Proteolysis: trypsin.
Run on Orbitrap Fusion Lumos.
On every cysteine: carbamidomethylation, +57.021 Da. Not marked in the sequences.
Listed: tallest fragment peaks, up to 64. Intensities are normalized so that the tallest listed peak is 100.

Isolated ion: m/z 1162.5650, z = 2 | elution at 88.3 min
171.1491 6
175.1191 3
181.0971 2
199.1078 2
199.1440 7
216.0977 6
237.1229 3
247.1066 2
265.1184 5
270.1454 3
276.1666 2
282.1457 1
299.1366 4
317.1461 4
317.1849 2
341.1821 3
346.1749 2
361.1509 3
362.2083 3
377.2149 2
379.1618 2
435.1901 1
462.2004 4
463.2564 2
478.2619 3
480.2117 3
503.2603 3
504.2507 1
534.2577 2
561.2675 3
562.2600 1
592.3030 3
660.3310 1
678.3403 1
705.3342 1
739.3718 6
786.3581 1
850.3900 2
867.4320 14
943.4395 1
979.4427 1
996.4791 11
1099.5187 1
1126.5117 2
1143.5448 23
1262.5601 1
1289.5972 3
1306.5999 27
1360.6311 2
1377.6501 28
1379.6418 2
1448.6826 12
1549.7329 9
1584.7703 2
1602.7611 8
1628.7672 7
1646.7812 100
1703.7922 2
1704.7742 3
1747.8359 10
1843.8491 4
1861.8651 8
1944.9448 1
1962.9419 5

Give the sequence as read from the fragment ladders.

The uncharged mass of the precursor at m/z 1162.5650 (2+) is 2323.115 Da.

The y ladder begins at 19.018 (water plus a proton) and is read from the C-terminus:
y1 175.1191: +156.1013 = R
y2 276.1666: +101.0475 = T
y3 377.2149: +101.0483 = T
y4 478.2619: +101.0470 = T
y5 592.3030: +114.0411 = N
y6 739.3718: +147.0688 = F
y7 867.4320: +128.0602 = Q
y8 996.4791: +129.0471 = E
y9 1143.5448: +147.0657 = F
y10 1306.5999: +163.0551 = Y
y11 1377.6501: +71.0502 = A
y12 1448.6826: +71.0325 = A
y13 1549.7329: +101.0503 = T
y14 1646.7812: +97.0483 = P
y15 1747.8359: +101.0547 = T
y16 1861.8651: +114.0292 = N
Remaining mass between the last y ion and MH+: 462.26 = a gap, left open

Reading the b ions from the N-terminus, with a proton (1.007) as the start:
b2 199.1440: +198.1367 = a mass that would fit V + V
b3 362.2083: +163.0643 = Y
b4 463.2564: +101.0481 = T
b6 678.3403: +215.0839 = tentatively N + T, or Q + S, order unknown

Putting the steps together: {198.1367}YTNTPTAAYFEQFNTTTR. This is not a full sequence.

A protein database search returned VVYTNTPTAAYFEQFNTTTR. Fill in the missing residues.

Gap 198.1367 -> VV (198.137)
Peptide mass: 2323.112 Da (calculated).

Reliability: secure, 99%
Ions assigned: {"1646.7812": "y14", "1377.6501": "y11", "1306.5999": "y10", "1143.5448": "y9", "867.4320": "y7", "1448.6826": "y12", "996.4791": "y8", "1747.8359": "y15", "1549.7329": "y13", "1861.8651": "y16", "199.1440": "b2", "1628.7672": "y14-18", "171.1491": "a2", "216.0977": "internal TN", "739.3718": "y6", "1962.9419": "y17", "265.1184": "internal YT", "317.1461": "internal TNT", "299.1366": "internal TNT-18", "1843.8491": "y16-18", "270.1454": "internal PTA", "478.2619": "y4", "237.1229": "internal YT-28", "592.3030": "y5", "362.2083": "b3", "361.1509": "internal YTN-18", "341.1821": "internal PTAA", "480.2117": "internal YTNT", "175.1191": "y1", "377.2149": "y3", "379.1618": "internal YTN", "1360.6311": "y11-17", "247.1066": "internal YT-18", "1126.5117": "y9-17", "199.1078": "internal TP", "181.0971": "internal TP-18", "276.1666": "y2", "463.2564": "b4", "660.3310": "b6-18", "979.4427": "y8-17", "678.3403": "b6"}